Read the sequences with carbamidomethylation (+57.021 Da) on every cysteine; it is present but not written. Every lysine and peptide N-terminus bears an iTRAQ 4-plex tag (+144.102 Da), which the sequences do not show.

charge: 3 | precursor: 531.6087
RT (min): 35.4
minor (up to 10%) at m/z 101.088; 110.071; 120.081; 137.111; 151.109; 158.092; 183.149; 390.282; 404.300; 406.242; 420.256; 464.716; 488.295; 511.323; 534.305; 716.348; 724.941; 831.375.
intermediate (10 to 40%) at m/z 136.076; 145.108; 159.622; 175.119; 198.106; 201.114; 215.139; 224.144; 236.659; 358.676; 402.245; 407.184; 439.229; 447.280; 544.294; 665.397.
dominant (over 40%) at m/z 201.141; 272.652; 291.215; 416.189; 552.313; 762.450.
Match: RQN[+0.9840]GDDPLLTYR (confidence 99%)
Modifications: deamidation on N3
Chemical formula: C65[13C]3H109N20[15N]O23
Calculated mass: 1591.8076 Da
Error: -2.1 ppm
Explained intensity: 65%
Bonds covered: 9 of 11
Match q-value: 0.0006
Observed mass: 1591.804 Da
Peak assignments: 272.652 (b3 2+), 416.189 (b6 2+), 762.450 (y6), 552.313 (y4), 439.229 (y3), 358.676 (b5 2+), 407.184 (b6-H2O 2+), 665.397 (y5), 145.108 (cleaved tag), 215.139 (b2 2+), 175.119 (y1), 136.076 (imm. Y), 544.294 (b3), 831.375 (b6), 151.109 (b1 2+), 158.092 (y1-NH3), 534.305 (y4-H2O), 464.716 (b7 2+), 716.348 (b5)

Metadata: Biological source: Homo sapiens. Sample details: material: brain vessel tissue; groups in itraq mix: control and three intracranial aneurysm subgroups (pooled). Proteins were proteolysed with trypsin. For these measurements the instrument was LTQ Orbitrap and fragmentation was done by HCD.